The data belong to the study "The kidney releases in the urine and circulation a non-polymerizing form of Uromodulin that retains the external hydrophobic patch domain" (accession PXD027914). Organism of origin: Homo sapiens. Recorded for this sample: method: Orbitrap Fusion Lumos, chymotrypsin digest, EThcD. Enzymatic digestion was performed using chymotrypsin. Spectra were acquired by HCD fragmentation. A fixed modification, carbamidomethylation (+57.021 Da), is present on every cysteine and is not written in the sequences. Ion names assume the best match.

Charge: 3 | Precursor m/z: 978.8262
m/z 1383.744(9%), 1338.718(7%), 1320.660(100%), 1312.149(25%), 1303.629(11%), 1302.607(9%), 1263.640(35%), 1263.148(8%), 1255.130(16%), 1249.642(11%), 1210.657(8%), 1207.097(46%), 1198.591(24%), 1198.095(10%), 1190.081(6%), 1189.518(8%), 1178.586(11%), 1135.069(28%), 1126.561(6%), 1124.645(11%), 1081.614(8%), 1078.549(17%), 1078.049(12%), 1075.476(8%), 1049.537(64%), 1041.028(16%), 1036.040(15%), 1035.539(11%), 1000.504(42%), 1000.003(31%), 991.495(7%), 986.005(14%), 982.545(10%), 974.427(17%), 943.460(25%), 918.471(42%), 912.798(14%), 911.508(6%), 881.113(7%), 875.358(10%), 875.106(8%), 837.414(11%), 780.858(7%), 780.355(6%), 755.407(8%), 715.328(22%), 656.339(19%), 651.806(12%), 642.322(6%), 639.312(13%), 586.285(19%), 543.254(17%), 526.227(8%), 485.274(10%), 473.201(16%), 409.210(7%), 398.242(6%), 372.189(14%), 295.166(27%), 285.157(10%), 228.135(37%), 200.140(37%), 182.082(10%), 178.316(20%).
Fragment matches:
ion	m/z
y1	182.082
y2	295.166
y3	409.210
y8	837.414
b4	473.201
b5	586.285
b6	715.328
b7	875.358
b8	974.427
b9	1075.476
b10	1189.518
b11	1302.607
b11^2+	651.806
b13^2+	780.355
b16^2+	943.460
b17^2+	1000.003
b18^2+	1049.537
b19^2+	1078.049
b20^2+	1135.069
b21^2+	1178.586
b22^2+	1207.097
b23^2+	1263.640
b24^2+	1320.660
y9-18	918.471
b17-17^2+	991.495
b18-17^2+	1041.028
b20-17^2+	1126.561
b22-18^2+	1198.095
b22-17^2+	1198.591
b23-17^2+	1255.130
b24-17^2+	1312.149
int. NL-28	200.140
int. NL	228.135
int. GLN	285.157
int. NSGL	372.189
int. GLNI	398.242
b13^2+ M+1	780.858
b17^2+ M+1	1000.504
b19^2+ M+1	1078.549
Sequence: DNKDLECVTNLQEVARIVGNSGLNIY (prob. 99%)
Mods: only the fixed ones; Chemical formula: C124H204N36O44S; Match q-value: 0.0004; Species: Homo sapiens; Neutral mass: 2933.457 Da; Order taken from the database: D1-D4, Q12-E13, V14-R16